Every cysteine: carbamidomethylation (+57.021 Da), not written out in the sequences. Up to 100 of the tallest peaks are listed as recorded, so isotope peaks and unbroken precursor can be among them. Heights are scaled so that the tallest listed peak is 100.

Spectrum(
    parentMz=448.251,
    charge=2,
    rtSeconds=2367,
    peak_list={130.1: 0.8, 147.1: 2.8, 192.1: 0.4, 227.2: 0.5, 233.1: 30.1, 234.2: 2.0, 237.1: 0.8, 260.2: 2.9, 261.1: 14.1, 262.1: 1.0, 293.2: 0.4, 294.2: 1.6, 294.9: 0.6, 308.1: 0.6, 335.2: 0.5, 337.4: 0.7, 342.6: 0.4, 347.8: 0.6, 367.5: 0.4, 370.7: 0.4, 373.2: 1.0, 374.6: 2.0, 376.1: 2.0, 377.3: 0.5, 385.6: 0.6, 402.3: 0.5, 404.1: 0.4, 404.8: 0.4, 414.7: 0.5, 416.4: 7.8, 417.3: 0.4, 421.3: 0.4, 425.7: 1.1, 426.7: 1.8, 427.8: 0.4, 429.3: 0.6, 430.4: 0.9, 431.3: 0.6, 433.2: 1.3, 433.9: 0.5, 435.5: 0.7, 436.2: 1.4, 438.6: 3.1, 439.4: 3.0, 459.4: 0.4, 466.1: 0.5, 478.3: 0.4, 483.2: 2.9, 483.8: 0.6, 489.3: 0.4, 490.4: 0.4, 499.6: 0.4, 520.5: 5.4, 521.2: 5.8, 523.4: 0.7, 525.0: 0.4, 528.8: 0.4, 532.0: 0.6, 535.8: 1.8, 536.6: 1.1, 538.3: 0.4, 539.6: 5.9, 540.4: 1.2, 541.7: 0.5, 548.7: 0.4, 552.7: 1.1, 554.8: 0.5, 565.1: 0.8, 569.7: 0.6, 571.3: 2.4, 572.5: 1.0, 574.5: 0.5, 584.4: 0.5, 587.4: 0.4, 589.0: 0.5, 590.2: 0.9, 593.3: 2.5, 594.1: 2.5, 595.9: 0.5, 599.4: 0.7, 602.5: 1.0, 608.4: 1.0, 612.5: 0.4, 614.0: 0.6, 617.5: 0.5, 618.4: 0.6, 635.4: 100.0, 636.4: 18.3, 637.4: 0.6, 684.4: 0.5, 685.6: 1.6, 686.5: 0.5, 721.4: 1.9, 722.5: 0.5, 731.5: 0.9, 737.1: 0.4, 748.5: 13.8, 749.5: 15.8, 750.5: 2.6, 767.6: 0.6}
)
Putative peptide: FLDM(+15.99)IIK
Estimated probability: 0.98
Molecular formula: C42H70N8O11S
Monoisotopic mass: 894.4885 Da
Bond coverage: 5 of 6
From protein: Cell cycle protein GpsB (gpsB, P0CI74)
Location: 33-39
Assigned peaks: 635.4 (y_5), 233.1 (a_2), 636.4 (b_5), 749.5 (b_6), 261.1 (b_2), 748.5 (y_6), 520.5 (y_4), 260.2 (y_2), 147.1 (y_1), 750.5 (b_6 isotope), 376.1 (b_3), 637.4 (b_5 isotope), 377.3 (b_3 isotope)

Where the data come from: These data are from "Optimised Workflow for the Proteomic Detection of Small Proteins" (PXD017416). Sample origin: Bacillus subtilis subsp. subtilis str. 168. Sample conditions: strain: 168 trp+; material: cells (intracellular proteins); extract: Lys-C digest; method: LTQ Orbitrap Elite, CID. Spectra were acquired by CID fragmentation. Expect fragment mass errors of up to 0.5 m/z.